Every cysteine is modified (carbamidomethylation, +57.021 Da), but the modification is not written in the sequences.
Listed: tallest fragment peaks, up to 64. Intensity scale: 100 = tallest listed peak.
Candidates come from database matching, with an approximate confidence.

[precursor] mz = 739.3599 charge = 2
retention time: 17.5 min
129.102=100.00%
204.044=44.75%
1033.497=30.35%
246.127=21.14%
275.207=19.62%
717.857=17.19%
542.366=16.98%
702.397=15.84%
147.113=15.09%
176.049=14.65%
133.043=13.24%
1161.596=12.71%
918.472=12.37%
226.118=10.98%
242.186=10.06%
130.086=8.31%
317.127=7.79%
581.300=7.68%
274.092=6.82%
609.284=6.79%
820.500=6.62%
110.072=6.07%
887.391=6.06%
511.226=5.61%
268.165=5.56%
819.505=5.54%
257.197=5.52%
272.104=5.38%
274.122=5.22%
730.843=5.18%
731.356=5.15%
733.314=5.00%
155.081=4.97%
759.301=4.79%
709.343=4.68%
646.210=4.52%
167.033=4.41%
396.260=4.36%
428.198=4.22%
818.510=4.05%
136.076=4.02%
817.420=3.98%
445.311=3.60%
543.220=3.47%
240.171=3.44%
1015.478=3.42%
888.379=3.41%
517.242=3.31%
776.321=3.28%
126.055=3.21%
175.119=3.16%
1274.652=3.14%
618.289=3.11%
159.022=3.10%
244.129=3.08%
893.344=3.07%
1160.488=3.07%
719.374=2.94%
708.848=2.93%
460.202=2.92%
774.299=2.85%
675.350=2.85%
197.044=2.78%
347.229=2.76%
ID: [+43.0058]-CLKDTDCPGIKK, very high
Mods: carbamylation on the N-terminus | Monoisotopic mass: 1476.7065 Da | Precursor mass error: -0.8 ppm | Explained intensity: 68% | Backbone bonds with an ion: 10 of 11 | Measured neutral mass: 1476.705 Da
Matched peaks:
- 129.102: y1-H2O
- 130.086: y1-NH3
- 133.043: immonium C(cam)
- 147.113: y1
- 155.081: int. PG
- 176.049: a1
- 204.044: b1
- 242.186: int. LK
- 244.129: int. KD
- 257.197: y2-H2O
- 268.165: int. PGI
- 275.207: y2
- 317.127: b2
- 396.260: int. PGIK
- 428.198: b3-NH3
- 445.311: y4
- 460.202: int. KDTD
- 542.366: y5
- 543.220: b4-NH3
- 581.300: y10²⁺
- 702.397: y6
- 730.843: p-NH3²⁺
- 759.301: b6-NH3
- 776.321: b6
- 817.420: y7
- 918.472: y8
- 1015.478: y9-H2O
- 1033.497: y9
- 1161.596: y10

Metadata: The sample was obtained from Homo sapiens. Recorded for this sample: material: lung tissue; clinical group: lung squamous cell carcinoma tumor; method: label-free LC-MS/MS, Q Exactive, basic reversed-phase fractionation; fraction: bRPLC fraction 02. Proteins were cut into peptides with trypsin. Note that fragmentation was by HCD.